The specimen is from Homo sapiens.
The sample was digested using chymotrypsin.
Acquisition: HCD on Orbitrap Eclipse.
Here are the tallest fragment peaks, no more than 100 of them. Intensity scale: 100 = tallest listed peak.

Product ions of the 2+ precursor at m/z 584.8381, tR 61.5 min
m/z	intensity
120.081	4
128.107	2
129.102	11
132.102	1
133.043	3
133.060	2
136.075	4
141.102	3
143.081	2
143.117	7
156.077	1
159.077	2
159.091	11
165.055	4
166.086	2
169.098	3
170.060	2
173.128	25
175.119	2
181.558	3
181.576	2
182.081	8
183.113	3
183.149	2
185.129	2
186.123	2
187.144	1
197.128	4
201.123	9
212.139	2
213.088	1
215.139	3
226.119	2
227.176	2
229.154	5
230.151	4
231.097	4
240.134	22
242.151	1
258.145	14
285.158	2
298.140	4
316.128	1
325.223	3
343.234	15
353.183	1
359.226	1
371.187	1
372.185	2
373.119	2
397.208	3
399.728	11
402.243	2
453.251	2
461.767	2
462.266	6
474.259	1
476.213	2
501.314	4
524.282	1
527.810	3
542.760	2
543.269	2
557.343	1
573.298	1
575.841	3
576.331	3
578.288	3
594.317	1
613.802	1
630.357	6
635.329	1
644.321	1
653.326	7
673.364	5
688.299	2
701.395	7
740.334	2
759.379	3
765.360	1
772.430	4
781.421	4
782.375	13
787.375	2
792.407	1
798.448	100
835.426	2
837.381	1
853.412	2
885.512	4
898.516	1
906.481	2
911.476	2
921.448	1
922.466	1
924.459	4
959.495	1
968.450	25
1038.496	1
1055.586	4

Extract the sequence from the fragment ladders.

Converting the precursor at m/z 584.8381 (2+) to neutral mass gives 1167.662 Da.

y series (read from the C-terminus; start 19.018, water plus a proton):
y1 175.119: +156.101 = R
y3 402.243: +227.124 = a gap, perhaps A + R, or L/I + N, or Q + V
y4 501.314: +99.071 = V
y5 630.357: +129.043 = E
y6 701.395: +71.038 = A
y7 798.448: +97.053 = P
y 1055.586: +257.138 = a gap, perhaps E + K, or R + T
Gap from the last y ion to MH+: 113.08 = L/I

The b series is read from the N-terminus and starts from a proton (1.007):
b2 201.123: +200.116 = a gap, perhaps L/I + S, or T + V
b3 258.145: +57.022 = G

Across the two ladders, b 201.123 to the complement of y 1055.586: 87.03 = S
Across the two ladders, b 258.145 to the complement of y 798.448: 113.08 = L/I

That gives LSGLPAEV(227.124 Da)R; these steps do not settle the rest. Each L may be isoleucine.

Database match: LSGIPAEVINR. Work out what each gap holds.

227.124 = IN (calculated 227.127)
The whole peptide comes to 1167.661 Da, against 1167.662 measured.

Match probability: 0.99
Fragment assignments: {"798.448": "y_7", "173.128": "a_2", "240.134": "b_3-H2O", "258.145": "b_3", "399.728": "y_7²⁺", "201.123": "b_2", "701.395": "y_6", "630.357": "y_5", "230.151": "a_3", "1055.586": "y_10", "501.314": "y_4", "781.421": "y_7-NH3", "298.140": "int(PAE)", "183.113": "b_2-H2O", "141.102": "int(PA-CO)", "397.208": "int(PAEV)", "169.098": "int(PA)", "175.119": "y_1", "402.243": "y_3"}